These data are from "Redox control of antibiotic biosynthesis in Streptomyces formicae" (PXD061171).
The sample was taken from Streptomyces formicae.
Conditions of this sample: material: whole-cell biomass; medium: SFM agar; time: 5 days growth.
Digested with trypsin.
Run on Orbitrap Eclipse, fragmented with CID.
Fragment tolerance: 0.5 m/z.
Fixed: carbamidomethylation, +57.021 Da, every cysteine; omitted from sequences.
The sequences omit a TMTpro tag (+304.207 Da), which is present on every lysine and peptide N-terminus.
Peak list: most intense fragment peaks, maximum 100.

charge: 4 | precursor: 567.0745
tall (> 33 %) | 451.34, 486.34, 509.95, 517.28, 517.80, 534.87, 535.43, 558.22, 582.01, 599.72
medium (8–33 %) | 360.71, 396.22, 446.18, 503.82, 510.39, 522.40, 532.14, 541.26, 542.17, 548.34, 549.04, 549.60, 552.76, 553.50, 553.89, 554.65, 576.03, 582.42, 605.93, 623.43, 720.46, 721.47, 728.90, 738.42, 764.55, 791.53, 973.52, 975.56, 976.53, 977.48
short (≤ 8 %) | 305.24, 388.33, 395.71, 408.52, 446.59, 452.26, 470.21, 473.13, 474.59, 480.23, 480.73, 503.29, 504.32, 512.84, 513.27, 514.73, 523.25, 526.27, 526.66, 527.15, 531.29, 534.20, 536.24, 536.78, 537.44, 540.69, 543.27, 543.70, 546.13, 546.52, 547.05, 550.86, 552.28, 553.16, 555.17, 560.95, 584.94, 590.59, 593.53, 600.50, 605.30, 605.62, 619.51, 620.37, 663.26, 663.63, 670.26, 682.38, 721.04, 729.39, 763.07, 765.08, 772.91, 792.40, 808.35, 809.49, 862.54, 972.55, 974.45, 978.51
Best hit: SVETSTDKADTAK - 99%
PTMs: only the fixed ones; Calculated mass: 2264.2681 Da; Order not shown by the fragments: S1-E3, T4-S5, T6-K8
Peak annotations: {"y1": 451.34, "y1 isotope": 452.26, "b7-H2O²⁺": 503.82, "y2": 522.40, "y2 isotope": 523.25, "y10³⁺": 549.60, "b3": 620.37, "y3": 623.43, "b8²⁺": 728.90, "y4": 738.42, "b5": 808.35, "y5": 809.49}